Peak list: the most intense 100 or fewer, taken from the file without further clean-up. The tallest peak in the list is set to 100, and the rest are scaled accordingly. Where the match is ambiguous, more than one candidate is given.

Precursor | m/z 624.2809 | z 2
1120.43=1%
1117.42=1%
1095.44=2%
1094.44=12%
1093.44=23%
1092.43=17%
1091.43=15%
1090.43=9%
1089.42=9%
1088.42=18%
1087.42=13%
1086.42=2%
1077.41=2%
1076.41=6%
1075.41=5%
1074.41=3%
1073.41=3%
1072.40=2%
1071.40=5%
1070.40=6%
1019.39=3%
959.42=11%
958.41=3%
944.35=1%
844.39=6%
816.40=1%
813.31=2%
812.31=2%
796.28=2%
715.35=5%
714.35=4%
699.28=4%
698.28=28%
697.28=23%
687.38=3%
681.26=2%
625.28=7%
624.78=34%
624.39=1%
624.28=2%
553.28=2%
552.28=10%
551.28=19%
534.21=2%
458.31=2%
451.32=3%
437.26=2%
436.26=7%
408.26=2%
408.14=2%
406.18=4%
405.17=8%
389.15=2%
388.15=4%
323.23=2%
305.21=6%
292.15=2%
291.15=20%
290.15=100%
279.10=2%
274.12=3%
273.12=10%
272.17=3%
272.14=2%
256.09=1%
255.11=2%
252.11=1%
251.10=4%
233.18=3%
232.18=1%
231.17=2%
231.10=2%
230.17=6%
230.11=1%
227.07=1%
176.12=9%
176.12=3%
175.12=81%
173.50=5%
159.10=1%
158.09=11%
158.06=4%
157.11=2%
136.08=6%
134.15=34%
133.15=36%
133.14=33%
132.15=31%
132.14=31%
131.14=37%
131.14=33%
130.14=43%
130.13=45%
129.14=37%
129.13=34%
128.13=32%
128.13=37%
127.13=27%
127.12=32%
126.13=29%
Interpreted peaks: 175.12 (y_1) | 290.15 (y_2) | 405.17 (y_3) | 534.21 (y_4) | 697.28 (y_5) | 812.31 (y_6) | 436.26 (b_1) | 551.28 (b_2) | 714.35 (b_3) | 958.41 (b_5) | 157.11 (y_1-H2O) | 158.09 (y_1-NH3) | 272.14 (y_2-H2O) | 273.12 (y_2-NH3) | 388.15 (y_3-NH3) | 408.26 (a_1) | 624.28 (p^2) | 251.10 (internal DY-CO) | 279.10 (internal DY) | 408.14 (internal DYE) | 136.08 (imm. Y) | 305.21 (tag ion) | 126.13 (reporter) | 127.12 (reporter) | 127.13 (reporter) | 128.13 (reporter) | 128.13 (reporter) | 129.13 (reporter) | 129.14 (reporter) | 130.13 (reporter) | 130.14 (reporter) | 131.14 (reporter) | 131.14 (reporter) | 132.14 (reporter) | 132.15 (reporter) | 133.14 (reporter) | 133.15 (reporter) | 134.15 (reporter) | 159.10 (y_1-NH3+i) | 176.12 (y_1+i) | 252.11 (internal DY-CO+i) | 274.12 (y_2-NH3+i) | 291.15 (y_2+i) | 292.15 (y_2+2i) | 389.15 (y_3-NH3+i) | 406.18 (y_3+i) | 437.26 (b_1+i) | 552.28 (b_2+i)
Assignment: [TMTpro]-MDYEDDR (0.99)
PTMs: a TMTpro tag on the N-terminus
Elemental formula: C45[13C]7H79N11[15N]2O20S
Monoisotopic mass: 1246.5461 Da
Error: +1.0 ppm
Explained intensity: 75%
Cleavages seen: 6 of 6
Observed mass: 1246.547 Da

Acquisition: Material from Rattus norvegicus was analysed. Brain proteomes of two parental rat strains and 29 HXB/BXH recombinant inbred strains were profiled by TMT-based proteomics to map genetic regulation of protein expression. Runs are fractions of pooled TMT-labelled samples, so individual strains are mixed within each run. Proteolytic enzyme: trypsin. Tandem mass spectra were obtained on Orbitrap Fusion by means of HCD fragmentation.